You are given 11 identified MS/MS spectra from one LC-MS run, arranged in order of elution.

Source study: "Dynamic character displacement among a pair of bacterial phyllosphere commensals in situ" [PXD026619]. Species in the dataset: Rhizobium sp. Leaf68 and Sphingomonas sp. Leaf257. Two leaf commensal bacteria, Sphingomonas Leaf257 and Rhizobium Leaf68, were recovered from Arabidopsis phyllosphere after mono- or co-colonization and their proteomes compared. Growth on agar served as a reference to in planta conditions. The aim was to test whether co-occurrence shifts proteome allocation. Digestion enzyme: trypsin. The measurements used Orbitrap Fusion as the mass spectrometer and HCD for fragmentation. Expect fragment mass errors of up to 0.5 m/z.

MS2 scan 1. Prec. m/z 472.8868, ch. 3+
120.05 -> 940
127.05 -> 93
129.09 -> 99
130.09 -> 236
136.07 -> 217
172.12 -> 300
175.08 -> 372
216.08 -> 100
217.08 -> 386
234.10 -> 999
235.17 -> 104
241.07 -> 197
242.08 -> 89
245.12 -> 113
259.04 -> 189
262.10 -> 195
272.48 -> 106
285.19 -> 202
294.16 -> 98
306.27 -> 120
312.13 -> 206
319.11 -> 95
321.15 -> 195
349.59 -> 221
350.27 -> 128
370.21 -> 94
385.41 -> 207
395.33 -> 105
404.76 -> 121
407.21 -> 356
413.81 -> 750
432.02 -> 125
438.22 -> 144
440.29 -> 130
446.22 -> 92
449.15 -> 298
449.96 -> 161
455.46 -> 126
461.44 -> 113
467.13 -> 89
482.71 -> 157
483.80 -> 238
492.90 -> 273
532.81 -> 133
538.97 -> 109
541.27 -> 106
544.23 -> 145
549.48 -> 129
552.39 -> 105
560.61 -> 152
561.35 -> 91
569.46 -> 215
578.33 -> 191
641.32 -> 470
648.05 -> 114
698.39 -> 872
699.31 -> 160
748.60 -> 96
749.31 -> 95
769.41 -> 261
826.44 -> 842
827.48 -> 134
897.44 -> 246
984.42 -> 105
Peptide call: NFGNSAGAGPHTMR [99%]
Modified residues: none; Mass error: +1.5 ppm; Bonds covered: 12 of 13; Neutral mass: 1415.639 Da; Order not shown by the fragments: N1-F2
Fragment annotation:
* 120.05 = immonium F
* 175.08 = y1
* 234.10 = a2
* 245.12 = b2-NH3
* 262.10 = b2
* 306.27 = y2
* 319.11 = b3
* 321.15 = y5++
* 385.41 = y7++
* 407.21 = y3
* 413.81 = y8++
* 449.15 = y9++
* 467.13 = prec-H2O+++
* 492.90 = y10++
* 544.23 = y4
* 578.33 = y12++
* 641.32 = y5
* 698.39 = y6
* 699.31 = y6 iso1
* 769.41 = y7
* 826.44 = y8
* 827.48 = y8 iso1
* 897.44 = y9
* 984.42 = y10

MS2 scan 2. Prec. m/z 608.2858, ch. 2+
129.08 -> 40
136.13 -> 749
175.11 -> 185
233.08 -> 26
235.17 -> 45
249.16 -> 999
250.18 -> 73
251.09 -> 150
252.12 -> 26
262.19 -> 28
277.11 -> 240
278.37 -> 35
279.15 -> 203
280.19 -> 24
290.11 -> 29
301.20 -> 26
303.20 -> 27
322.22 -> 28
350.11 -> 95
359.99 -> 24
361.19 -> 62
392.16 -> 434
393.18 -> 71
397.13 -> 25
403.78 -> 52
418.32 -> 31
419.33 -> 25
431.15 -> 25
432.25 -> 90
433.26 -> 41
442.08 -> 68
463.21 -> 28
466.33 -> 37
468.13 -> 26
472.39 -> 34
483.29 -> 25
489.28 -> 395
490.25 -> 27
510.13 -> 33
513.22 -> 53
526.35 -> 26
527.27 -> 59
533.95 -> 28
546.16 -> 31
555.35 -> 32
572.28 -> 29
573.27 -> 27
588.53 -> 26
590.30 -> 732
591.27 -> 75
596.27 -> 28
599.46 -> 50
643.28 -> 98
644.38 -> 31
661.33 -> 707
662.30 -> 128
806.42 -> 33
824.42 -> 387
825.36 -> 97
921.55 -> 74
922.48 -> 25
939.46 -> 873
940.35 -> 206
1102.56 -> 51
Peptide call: LYDYATGAADR [99%]
Modified residues: none; Mass error: +0.2 ppm; Bonds covered: 10 of 10; Neutral mass: 1214.557 Da; Order not shown by the fragments: none
Fragment annotation:
* 136.13 = immonium Y
* 175.11 = y1
* 249.16 = a2
* 277.11 = b2
* 290.11 = y2
* 361.19 = y3
* 392.16 = b3
* 393.18 = b3 iso1
* 432.25 = y4
* 489.28 = y5
* 490.25 = y5 iso1
* 527.27 = a4
* 555.35 = b4
* 572.28 = y6-H2O
* 590.30 = y6
* 591.27 = y6 iso1
* 643.28 = y7-H2O
* 661.33 = y7
* 662.30 = y7 iso1
* 806.42 = y8-H2O
* 824.42 = y8
* 825.36 = y8 iso1
* 939.46 = y9
* 940.35 = y9 iso1
* 1102.56 = y10

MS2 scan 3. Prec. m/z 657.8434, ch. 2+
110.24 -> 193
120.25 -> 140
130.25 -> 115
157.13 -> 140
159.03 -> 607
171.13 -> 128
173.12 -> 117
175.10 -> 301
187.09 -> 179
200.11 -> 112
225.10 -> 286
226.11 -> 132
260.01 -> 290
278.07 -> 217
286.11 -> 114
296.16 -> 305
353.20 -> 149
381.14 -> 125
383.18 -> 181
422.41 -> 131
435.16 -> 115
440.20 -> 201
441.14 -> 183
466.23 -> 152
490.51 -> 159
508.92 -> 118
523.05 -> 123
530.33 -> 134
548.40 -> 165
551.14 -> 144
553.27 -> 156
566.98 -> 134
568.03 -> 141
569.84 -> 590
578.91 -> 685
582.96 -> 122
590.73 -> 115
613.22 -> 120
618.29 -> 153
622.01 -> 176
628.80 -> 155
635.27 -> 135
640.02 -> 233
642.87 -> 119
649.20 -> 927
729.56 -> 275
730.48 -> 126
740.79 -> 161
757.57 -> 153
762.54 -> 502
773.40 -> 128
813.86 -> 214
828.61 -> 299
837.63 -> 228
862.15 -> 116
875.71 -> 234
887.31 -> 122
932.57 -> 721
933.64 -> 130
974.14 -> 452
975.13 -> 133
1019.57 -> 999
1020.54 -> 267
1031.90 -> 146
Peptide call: ASHSGLLTIMER [99%]
Modified residues: none; Mass error: -3.0 ppm; Bonds covered: 8 of 11; Neutral mass: 1313.672 Da; Order not shown by the fragments: A1-S2, L7-T8, M10-E11
Fragment annotation:
* 157.13 = y1-H2O
* 159.03 = b2
* 175.10 = y1
* 278.07 = b3-H2O
* 286.11 = y2-H2O
* 296.16 = b3
* 383.18 = b4
* 435.16 = y3
* 440.20 = b5
* 530.33 = y4-H2O
* 548.40 = y4
* 553.27 = b6
* 569.84 = y10-H2O++
* 578.91 = y10++
* 762.54 = y6
* 932.57 = y8
* 933.64 = y8 iso1
* 1019.57 = y9
* 1020.54 = y9 iso1

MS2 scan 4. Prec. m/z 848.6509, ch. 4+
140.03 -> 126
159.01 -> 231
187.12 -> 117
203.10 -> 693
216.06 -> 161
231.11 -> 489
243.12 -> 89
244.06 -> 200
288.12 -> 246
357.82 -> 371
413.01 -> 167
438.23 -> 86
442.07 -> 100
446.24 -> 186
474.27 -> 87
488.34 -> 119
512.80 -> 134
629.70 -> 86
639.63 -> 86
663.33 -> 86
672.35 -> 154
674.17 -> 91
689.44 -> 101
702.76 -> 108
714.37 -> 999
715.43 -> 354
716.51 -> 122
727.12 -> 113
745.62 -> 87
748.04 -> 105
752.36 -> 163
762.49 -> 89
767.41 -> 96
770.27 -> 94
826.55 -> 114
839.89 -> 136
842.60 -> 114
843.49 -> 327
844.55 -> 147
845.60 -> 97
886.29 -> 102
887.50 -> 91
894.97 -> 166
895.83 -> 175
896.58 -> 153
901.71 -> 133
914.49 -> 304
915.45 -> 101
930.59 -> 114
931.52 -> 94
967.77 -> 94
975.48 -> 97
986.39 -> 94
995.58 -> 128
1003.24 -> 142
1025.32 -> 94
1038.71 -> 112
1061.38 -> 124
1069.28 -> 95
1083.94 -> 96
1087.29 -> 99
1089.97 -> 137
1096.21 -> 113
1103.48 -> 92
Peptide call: TEGWSEPVESVAADGHHYIVANQAEPENGGIK [99%]
Modified residues: none; Mass error: -0.2 ppm; Bonds covered: 8 of 31; Neutral mass: 3390.574 Da; Order not shown by the fragments: T1-E2, S5-V11, A12-Q23, P26-E27, N28-K32
Fragment annotation:
* 159.01 = immonium W
* 203.10 = a2
* 231.11 = b2
* 288.12 = b3
* 357.82 = y7++
* 446.24 = a4
* 474.27 = b4
* 488.34 = y5
* 672.35 = b6-H2O or b13++
* 714.37 = y7
* 715.43 = y7 iso1
* 843.49 = y8
* 844.55 = y8 iso1
* 914.49 = y9
* 915.45 = y9 iso1
* 1096.21 = y21++

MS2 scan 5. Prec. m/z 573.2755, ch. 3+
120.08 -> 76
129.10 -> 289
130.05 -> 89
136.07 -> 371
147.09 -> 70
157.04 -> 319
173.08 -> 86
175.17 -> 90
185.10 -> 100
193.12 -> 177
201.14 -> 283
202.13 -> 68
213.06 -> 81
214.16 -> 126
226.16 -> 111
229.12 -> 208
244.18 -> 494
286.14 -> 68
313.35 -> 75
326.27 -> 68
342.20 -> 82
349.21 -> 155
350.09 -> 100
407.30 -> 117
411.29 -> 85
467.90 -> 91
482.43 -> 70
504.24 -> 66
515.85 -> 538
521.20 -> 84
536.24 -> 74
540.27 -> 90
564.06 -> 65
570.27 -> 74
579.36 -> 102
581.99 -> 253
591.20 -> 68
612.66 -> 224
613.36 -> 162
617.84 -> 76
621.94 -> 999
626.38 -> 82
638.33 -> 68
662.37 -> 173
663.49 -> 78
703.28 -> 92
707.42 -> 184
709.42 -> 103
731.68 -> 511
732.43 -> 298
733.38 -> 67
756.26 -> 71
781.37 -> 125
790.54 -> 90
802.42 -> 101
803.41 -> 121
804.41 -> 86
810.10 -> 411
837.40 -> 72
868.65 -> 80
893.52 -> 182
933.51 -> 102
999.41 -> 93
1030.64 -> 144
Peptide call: VGVGYPDHWWNYPK [99%]
Modified residues: none; Mass error: -0.1 ppm; Bonds covered: 12 of 13; Neutral mass: 1716.805 Da; Order not shown by the fragments: P6-D7
Fragment annotation:
* 136.07 = immonium Y
* 147.09 = y1
* 157.04 = b2
* 244.18 = y2
* 313.35 = b4
* 407.30 = y3
* 504.24 = y4-NH3
* 515.85 = y7++
* 521.20 = y4
* 621.94 = y9++
* 703.28 = y10++
* 707.42 = y5
* 731.68 = y11++
* 781.37 = y12++
* 810.10 = y13++
* 893.52 = y6
* 1030.64 = y7

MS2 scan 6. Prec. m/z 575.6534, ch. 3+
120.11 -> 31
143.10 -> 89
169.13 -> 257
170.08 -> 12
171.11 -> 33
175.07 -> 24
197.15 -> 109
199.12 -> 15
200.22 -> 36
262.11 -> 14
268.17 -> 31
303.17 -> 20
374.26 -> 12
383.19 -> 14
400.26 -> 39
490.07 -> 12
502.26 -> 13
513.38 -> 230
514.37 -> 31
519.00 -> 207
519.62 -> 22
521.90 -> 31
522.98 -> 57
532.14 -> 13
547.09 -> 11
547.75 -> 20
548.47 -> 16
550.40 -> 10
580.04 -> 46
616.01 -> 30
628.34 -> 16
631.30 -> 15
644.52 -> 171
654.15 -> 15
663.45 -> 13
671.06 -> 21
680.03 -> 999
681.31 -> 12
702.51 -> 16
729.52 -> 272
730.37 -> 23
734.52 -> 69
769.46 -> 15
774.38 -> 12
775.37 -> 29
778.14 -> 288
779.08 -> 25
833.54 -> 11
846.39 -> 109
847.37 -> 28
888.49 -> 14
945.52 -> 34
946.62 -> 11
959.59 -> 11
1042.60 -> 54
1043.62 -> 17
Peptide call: AVPVAGADRFLDLPGAR [99%]
Modified residues: none; Mass error: +0.8 ppm; Bonds covered: 10 of 16; Neutral mass: 1723.938 Da; Order not shown by the fragments: A1-V2, A7-D8, R9-D12, G15-A16
Fragment annotation:
* 120.11 = immonium F
* 143.10 = a2
* 171.11 = b2
* 175.07 = y1
* 268.17 = b3
* 303.17 = y3
* 400.26 = y4
* 513.38 = y5
* 514.37 = y5 iso1
* 519.00 = y15+++
* 522.98 = y9++
* 616.01 = y11++
* 644.52 = y12++
* 671.06 = y13-H2O++
* 680.03 = y13++
* 729.52 = y14++
* 778.14 = y15++

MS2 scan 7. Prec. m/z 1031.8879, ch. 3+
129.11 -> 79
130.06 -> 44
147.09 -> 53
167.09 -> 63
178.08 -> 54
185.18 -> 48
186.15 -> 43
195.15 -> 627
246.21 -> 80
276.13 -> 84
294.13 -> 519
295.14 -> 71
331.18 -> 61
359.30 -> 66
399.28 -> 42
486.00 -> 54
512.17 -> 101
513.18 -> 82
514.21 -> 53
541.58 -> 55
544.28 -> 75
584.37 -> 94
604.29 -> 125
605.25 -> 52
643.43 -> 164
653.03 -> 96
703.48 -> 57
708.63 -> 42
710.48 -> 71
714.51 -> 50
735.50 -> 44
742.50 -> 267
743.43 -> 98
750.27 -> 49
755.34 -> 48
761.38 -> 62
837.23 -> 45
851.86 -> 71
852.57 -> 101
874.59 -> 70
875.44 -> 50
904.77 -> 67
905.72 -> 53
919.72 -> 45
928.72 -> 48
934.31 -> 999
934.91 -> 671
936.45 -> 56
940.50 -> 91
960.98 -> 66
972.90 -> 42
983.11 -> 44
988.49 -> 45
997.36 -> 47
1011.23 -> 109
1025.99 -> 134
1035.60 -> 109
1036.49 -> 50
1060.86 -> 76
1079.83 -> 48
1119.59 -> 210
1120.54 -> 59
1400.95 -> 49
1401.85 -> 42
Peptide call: GHVPPYSVVVPGTTPSVDGKPGLYC(cam)AVIVK [90%]
Modified residues: carbamidomethylation on C25; Mass error: +1.6 ppm; Bonds covered: 11 of 29; Neutral mass: 3092.642 Da; Order not shown by the fragments: G1-H2, P4-V9, P11-D18, G19-K20, G22-L23, Y24-V27
Fragment annotation:
* 129.11 = y1-H2O
* 147.09 = y1
* 167.09 = a2
* 195.15 = b2
* 246.21 = y2
* 276.13 = b3-H2O
* 294.13 = b3
* 359.30 = y3
* 512.17 = y9++
* 653.03 = y12++
* 852.57 = y7
* 934.31 = y27+++
* 936.45 = b9
* 1025.99 = prec-H2O+++
* 1035.60 = b10
* 1079.83 = y21++
* 1119.59 = y10
* 1120.54 = y10 iso1
* 1400.95 = y27++

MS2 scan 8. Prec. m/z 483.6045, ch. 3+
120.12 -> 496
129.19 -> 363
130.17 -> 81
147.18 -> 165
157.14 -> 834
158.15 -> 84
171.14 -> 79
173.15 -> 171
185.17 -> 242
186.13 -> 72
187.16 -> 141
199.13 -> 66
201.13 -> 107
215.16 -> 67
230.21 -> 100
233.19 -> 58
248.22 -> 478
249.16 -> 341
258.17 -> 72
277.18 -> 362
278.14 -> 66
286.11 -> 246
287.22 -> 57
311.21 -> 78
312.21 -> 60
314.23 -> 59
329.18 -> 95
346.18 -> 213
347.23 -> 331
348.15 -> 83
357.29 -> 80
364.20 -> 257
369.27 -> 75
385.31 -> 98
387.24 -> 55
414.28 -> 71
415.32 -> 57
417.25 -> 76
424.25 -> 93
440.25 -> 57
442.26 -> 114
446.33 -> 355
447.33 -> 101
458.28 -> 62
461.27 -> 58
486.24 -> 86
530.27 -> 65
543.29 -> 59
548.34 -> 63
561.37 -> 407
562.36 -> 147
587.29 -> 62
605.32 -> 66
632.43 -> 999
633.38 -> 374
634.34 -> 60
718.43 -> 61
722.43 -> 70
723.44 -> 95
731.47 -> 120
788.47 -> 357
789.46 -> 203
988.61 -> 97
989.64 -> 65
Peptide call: AIFESLGVADVVTK [99%]
Modified residues: none; Mass error: -0.4 ppm; Bonds covered: 11 of 13; Neutral mass: 1447.792 Da; Order not shown by the fragments: A1-I2, F3-E4
Fragment annotation:
* 120.12 = immonium F
* 129.19 = y1-H2O
* 147.18 = y1
* 157.14 = a2
* 185.17 = b2
* 230.21 = y2-H2O
* 248.22 = y2
* 314.23 = b3-H2O
* 329.18 = y3-H2O
* 347.23 = y3
* 357.29 = y7-H2O++
* 442.26 = y9-H2O++
* 446.33 = y4
* 447.33 = y4 iso1
* 461.27 = b4
* 530.27 = b5-H2O
* 548.34 = b5
* 561.37 = y5
* 562.36 = y5 iso1
* 632.43 = y6
* 633.38 = y6 iso1
* 718.43 = b7
* 731.47 = y7
* 788.47 = y8
* 789.46 = y8 iso1
* 988.61 = y10
* 989.64 = y10 iso1

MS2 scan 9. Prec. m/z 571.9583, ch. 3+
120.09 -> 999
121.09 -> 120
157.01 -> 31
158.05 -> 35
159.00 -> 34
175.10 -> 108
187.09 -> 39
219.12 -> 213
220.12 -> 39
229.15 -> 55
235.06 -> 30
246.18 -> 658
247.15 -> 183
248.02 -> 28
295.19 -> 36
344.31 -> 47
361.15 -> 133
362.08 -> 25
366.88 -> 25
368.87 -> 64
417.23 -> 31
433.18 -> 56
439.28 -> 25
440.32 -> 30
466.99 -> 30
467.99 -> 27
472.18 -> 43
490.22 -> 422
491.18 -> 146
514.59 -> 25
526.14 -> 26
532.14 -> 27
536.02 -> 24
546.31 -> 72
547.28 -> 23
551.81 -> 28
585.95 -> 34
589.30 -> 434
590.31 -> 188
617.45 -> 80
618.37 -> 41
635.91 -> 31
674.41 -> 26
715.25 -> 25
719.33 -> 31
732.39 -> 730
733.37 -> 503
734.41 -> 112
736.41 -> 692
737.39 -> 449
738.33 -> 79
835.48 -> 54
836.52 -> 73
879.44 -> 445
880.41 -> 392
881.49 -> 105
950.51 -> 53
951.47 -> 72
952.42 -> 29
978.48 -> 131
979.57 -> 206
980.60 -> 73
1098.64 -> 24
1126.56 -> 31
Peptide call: RFELADFVFVEDAR [99%]
Modified residues: none; Mass error: +0.5 ppm; Bonds covered: 11 of 13; Neutral mass: 1712.853 Da; Order not shown by the fragments: R1-E3
Fragment annotation:
* 120.09 = immonium F
* 158.05 = y1-NH3
* 175.10 = y1
* 229.15 = y2-NH3
* 246.18 = y2
* 295.19 = y5++
* 361.15 = y3
* 362.08 = y3 iso1
* 433.18 = b3
* 440.32 = b7++
* 472.18 = y4-H2O
* 490.22 = y4
* 491.18 = y4 iso1
* 546.31 = b4
* 547.28 = b4 iso1
* 589.30 = y5
* 590.31 = y5 iso1
* 617.45 = b5
* 618.37 = b5 iso1
* 719.33 = y6-NH3
* 732.39 = b6
* 736.41 = y6
* 835.48 = y7
* 879.44 = b7
* 978.48 = b8

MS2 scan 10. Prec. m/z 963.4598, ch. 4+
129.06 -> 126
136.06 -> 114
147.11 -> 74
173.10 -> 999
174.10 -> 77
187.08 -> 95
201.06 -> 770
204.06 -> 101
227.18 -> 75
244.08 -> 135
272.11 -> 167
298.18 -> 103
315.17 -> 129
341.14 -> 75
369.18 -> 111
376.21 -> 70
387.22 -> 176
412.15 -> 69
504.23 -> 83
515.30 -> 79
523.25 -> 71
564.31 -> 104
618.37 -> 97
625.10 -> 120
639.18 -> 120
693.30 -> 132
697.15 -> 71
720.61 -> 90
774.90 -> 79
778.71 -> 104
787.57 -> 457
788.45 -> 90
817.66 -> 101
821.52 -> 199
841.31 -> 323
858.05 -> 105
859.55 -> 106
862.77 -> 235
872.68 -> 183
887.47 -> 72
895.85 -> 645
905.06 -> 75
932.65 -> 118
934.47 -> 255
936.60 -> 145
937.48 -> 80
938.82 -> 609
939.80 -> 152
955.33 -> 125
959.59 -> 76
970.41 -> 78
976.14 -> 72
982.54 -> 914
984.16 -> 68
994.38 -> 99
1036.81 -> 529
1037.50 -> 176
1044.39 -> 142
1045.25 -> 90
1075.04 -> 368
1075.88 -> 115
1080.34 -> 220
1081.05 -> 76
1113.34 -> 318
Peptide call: SLADQNDYMEYAQYATDKGLPAEAATVLKEGMATGK [99%]
Modified residues: none; Mass error: +0.6 ppm; Bonds covered: 25 of 35; Neutral mass: 3849.810 Da; Order not shown by the fragments: S1-L2, G19-L20, P21-V27, G31-M32, A33-T34
Fragment annotation:
* 129.06 = y1-H2O
* 136.06 = immonium Y
* 147.11 = y1
* 173.10 = a2
* 187.08 = y2-NH3
* 201.06 = b2
* 204.06 = y2
* 244.08 = a3
* 272.11 = b3
* 315.17 = b6++
* 369.18 = b4-H2O
* 376.21 = y4
* 387.22 = b4
* 515.30 = b5
* 564.31 = y6
* 693.30 = y7
* 720.61 = y22+++
* 774.90 = y23+++
* 787.57 = y16++
* 817.66 = y24+++
* 821.52 = y8
* 841.31 = y25+++
* 872.68 = y18++
* 895.85 = y26+++
* 934.47 = y9
* 936.60 = y19++
* 938.82 = y27+++
* 982.54 = y28+++
* 994.38 = y20++
* 1036.81 = y29+++
* 1044.39 = y21++
* 1075.04 = y30+++
* 1080.34 = y22++

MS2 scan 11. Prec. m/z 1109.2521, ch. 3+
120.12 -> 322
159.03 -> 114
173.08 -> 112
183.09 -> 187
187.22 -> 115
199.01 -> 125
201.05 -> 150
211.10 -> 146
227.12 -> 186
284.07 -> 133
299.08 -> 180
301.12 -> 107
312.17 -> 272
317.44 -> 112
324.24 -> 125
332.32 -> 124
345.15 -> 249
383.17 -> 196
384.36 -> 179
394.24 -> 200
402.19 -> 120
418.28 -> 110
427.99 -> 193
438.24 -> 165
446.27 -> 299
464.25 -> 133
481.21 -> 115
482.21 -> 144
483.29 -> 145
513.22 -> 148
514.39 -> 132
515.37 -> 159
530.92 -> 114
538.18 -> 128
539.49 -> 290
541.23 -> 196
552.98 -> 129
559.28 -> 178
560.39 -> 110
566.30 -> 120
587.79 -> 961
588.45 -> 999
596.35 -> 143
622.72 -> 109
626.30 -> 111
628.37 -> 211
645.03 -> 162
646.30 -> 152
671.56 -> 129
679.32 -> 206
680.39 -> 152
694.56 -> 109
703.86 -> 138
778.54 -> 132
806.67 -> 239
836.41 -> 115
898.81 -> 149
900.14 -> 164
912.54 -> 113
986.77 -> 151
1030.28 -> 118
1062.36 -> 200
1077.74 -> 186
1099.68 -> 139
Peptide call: GGTFTISNGGVFGSLMSTPIINPPQSAVLGLHR [90%]
Modified residues: none; Mass error: +1.7 ppm; Bonds covered: 7 of 32; Neutral mass: 3324.734 Da; Order not shown by the fragments: G1-T5, I6-N8, G9-N22, P24-A27, V28-L29, G30-L31, H32-R33
Fragment annotation:
* 120.12 = immonium F
* 312.17 = y2
* 345.15 = b4-H2O
* 446.27 = b5-H2O
* 464.25 = b5
* 482.21 = y4
* 539.49 = y10++
* 559.28 = b6-H2O
* 587.79 = y11++
* 646.30 = b7-H2O
* 694.56 = y6
* 778.54 = b8
* 1077.74 = y10